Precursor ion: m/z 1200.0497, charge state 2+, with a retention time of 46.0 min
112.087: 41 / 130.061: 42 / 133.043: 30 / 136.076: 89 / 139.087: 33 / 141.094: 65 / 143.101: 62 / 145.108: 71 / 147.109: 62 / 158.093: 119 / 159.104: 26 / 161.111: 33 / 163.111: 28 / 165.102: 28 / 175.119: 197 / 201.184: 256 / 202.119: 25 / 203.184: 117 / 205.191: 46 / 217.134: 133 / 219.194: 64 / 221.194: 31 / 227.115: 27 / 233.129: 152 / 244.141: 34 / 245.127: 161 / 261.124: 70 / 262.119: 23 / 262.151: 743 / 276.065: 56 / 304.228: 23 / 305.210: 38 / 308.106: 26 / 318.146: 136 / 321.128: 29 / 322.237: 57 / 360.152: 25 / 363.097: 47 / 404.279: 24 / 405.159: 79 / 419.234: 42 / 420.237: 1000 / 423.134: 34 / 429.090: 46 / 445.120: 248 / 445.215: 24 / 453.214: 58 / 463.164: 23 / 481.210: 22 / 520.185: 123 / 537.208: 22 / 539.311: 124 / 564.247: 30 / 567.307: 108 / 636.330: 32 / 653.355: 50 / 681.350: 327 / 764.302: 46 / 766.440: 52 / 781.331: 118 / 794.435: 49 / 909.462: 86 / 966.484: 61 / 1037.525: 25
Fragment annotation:
immonium R-NH3 112.087
immonium C(cam) 133.043
immonium Y 136.076
y1-NH3 158.093
y1 175.119
internal-PY-CO 233.129
y2-H2O 244.141
y2-NH3 245.127
internal-PY 261.124
internal-FN 262.119
y2 262.151
internal-C[Carbamidomethyl]D 276.065
tag ion 305.210
internal-FC[Carbamidomethyl] 308.106
internal-PYG 318.146
y3-NH3 360.152
internal-C[Carbamidomethyl]DS 363.097
internal-PFC[Carbamidomethyl] 405.159
b1 420.237
internal-FC[Carbamidomethyl]D 423.134
internal-PYGY 481.210
y4-NH3 520.185
y4 537.208
a2 539.311
b2 567.307
a3 653.355
b3 681.350
y6-NH3 764.302
a4 766.440
y6 781.331
b4 794.435
b5 909.462
b6 966.484
b7 1037.525
Putative peptide: [iTRAQ8plex]-DFNLDGAPYGYTPFC[Carbamidomethyl]DSR 0.99
Chemical formula: C100[13C]7H151N26[15N]O34S
Bonds covered: 11 of 17
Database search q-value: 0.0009

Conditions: Taxon: Rattus rattus. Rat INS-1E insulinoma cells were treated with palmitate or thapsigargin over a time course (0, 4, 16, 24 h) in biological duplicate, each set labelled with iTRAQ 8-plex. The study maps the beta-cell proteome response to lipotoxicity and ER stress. The sample: material: INS-1E insulinoma cells; strain: INS-1E. Proteolysis was carried out with trypsin. MS instrument: LTQ Orbitrap Velos | fragmentation: HCD.